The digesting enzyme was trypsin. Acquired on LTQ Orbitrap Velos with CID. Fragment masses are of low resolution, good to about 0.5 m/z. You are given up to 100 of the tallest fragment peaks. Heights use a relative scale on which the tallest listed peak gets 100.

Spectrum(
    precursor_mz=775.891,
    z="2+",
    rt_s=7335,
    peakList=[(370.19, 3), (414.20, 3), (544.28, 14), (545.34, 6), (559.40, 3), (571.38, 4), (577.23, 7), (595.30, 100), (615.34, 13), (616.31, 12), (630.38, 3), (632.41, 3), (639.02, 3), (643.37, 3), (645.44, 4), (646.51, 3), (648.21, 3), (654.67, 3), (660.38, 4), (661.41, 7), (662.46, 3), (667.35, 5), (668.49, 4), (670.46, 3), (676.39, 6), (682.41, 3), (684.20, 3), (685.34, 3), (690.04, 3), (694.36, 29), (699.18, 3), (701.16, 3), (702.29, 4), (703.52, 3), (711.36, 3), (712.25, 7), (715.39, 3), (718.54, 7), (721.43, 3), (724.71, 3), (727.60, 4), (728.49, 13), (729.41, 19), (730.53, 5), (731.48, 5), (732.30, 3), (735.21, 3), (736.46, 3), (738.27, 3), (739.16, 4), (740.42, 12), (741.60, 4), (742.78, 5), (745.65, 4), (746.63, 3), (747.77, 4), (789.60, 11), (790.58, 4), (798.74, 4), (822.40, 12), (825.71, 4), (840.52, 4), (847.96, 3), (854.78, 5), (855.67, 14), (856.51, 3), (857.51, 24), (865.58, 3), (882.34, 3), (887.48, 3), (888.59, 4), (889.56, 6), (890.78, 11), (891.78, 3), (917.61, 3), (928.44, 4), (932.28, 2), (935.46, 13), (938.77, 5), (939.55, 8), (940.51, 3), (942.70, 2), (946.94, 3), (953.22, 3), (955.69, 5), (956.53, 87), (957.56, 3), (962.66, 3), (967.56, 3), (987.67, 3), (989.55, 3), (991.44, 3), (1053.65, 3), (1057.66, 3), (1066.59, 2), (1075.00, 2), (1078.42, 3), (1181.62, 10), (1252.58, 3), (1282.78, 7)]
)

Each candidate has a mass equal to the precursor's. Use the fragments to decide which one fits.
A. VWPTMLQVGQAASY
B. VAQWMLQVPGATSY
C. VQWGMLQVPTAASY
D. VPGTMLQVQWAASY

It is B, VAQWMLQVPGATSY. The b and y ions that match come to 5 for A, 14 for B, 4 for C and 2 for D.

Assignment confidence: 99%
Peak identities:
mz,ion
595.30,y(6)
956.53,b(8)
694.36,y(7)
857.51,b(7)
729.41,b(6)
935.46,y(9)
616.31,b(5)
822.40,y(8)
1181.62,b(11)
939.55,b(8)-17
1282.78,b(12)
676.39,y(7)-18
730.53,b(6) M+1
840.52,b(7)-17
1252.58,y(11)
370.19,y(3)
957.56,b(8) M+1
711.36,b(6)-18
940.51,b(8)-17 M+1
1053.65,b(9)
1066.59,y(10)